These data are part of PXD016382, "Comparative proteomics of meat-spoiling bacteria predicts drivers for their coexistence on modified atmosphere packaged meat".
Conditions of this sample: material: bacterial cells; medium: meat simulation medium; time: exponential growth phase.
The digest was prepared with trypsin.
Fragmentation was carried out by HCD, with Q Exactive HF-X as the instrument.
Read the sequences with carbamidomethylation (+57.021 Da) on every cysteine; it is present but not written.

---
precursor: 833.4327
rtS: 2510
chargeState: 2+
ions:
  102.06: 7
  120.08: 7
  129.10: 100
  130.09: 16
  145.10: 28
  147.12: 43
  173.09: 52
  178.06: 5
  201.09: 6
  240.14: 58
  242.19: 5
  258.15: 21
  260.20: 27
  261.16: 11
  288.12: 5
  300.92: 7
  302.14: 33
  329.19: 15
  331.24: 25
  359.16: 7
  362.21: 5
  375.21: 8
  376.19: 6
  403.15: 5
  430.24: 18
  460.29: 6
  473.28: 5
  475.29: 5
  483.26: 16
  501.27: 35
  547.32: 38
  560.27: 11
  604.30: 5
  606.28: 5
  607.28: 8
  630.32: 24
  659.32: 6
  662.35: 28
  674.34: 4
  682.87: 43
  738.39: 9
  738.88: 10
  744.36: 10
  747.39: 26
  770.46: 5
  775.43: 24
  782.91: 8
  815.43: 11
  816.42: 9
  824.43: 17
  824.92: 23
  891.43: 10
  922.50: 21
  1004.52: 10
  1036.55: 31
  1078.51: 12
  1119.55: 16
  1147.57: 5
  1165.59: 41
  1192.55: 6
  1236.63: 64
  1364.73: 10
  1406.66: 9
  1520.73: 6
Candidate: TAEKAENFIDSEALK 99%
Modifications: none | Elemental formula: C72H116N18O27 | Theoretical neutral mass: 1664.8257 Da | Share of listed intensity explained: 89% | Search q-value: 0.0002 | Protein match: Gfo/Idh/MocA family oxidoreductase (BTBSAS_160018, A0A1D2KBP8) | Order taken from the database: none
Fragment matches: y1-H2O+ at 129.10, y11+ at 1236.63, EK-H2O internal at 240.14, b2+ at 173.09, y1+ at 147.12, y12++ at 682.87, y10+ at 1165.59, y5+ at 547.32, b5+ at 501.27, b3+ at 302.14, y9+ at 1036.55, a2+ at 145.10, y6+ at 662.35, y2+ at 260.20, y13++ at 747.39, y3+ at 331.24, b6+ at 630.32, y7+ at 775.43, precursor-NH3++ at 824.92, y8+ at 922.50, EK internal at 258.15, b4+ at 430.24, precursor-H2O++ at 824.43, y1-NH3+ at 130.09, b5-H2O+ at 483.26, b10+ at 1119.55, AEK internal at 329.19, b8+ at 891.43, y13-H2O++ iso1 at 738.88, y12+ at 1364.73, b7+ at 744.36, b9+ at 1004.52, y13-H2O++ at 738.39, b13+ at 1406.66, y14++ at 782.91, NFI internal at 375.21, E immonium at 102.06, F immonium at 120.08, y4+ at 460.29, b12-H2O++ at 659.32, AE internal at 201.09, FID internal at 376.19, DSEA internal at 403.15, y10-H2O+ at 1147.57, y2-H2O+ at 242.19, SEA internal at 288.12, a5+ at 473.28